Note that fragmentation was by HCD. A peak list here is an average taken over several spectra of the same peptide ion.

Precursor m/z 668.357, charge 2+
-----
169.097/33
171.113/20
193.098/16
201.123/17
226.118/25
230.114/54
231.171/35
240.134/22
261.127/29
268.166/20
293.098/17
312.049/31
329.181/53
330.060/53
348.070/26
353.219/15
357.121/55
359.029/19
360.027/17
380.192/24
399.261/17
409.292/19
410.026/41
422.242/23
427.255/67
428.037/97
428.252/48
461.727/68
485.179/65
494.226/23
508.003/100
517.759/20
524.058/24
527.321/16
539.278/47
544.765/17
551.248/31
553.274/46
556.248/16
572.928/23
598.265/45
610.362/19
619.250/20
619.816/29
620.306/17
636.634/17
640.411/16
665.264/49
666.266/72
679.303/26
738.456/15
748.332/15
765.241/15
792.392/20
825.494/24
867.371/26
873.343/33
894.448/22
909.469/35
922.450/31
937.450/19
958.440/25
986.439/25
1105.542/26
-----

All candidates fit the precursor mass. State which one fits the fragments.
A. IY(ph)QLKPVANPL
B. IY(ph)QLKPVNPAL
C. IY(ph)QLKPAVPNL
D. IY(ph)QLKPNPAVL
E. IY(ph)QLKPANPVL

IY(ph)QLKPNPAVL, listed as D. In terms of matched b and y ions, the counts are 7 for A, 7 for B, 6 for C, 11 for D and 9 for E.

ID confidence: near certain, 99%
Assigned peaks:
231.17: y2
357.12: b2
399.26: y4
485.18: b3
517.76: b8²⁺
544.77: b9-NH3²⁺
553.27: b9²⁺
598.27: b4
610.36: y6
738.46: y7
909.47: a7
937.45: b7
1105.54: b9